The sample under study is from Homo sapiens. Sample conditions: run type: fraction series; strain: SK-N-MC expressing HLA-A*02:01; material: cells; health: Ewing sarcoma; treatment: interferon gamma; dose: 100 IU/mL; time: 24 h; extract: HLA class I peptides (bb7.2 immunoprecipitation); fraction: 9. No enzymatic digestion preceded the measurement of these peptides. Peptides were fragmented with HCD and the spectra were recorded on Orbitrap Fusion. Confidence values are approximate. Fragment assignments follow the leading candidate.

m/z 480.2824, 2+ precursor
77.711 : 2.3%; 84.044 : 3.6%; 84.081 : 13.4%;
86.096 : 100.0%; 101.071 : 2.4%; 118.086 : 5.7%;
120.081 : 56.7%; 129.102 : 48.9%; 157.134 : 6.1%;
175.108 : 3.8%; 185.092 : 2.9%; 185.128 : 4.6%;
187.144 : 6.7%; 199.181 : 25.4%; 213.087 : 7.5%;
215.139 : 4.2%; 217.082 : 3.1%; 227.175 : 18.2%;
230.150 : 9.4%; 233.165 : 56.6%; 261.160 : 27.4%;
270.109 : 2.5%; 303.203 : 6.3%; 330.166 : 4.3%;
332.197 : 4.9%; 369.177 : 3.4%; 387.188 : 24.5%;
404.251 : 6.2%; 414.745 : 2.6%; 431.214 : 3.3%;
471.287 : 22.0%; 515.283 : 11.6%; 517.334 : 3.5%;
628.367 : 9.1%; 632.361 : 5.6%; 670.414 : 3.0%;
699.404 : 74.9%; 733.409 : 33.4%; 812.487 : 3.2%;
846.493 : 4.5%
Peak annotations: immonium K-NH3 at 84.081, immonium L/I at 86.096, y1 at 118.086, immonium F at 120.081, int(IA-CO) at 157.134, y2 at 175.108, int(PD-CO) at 185.092, int(IA) at 185.128, int(PD) at 213.087, a2 at 233.165, b2 at 261.160, int(PDG) at 270.109, b3 at 332.197, y4-H2O at 369.177, y4 at 387.188, y5 at 515.283, y6 at 628.367, y7 at 699.404, y8 at 812.487
ID: FIAIKPDGV
Confidence in the match: high
PTMs: none | Formula: C46H74N10O12 | Theoretical neutral mass: 958.5488 Da | Precursor error: +1.5 ppm | Backbone bonds with an ion: 7 of 8 | Precursor neutral mass: 958.550 Da
Likely also present: ILTDITKGV/2 at m/z 480.29, with b2 at 227.175, y3 at 303.203, y4 at 404.251, y5 at 517.334, y6 at 632.361, y7 at 733.409, y8 at 846.493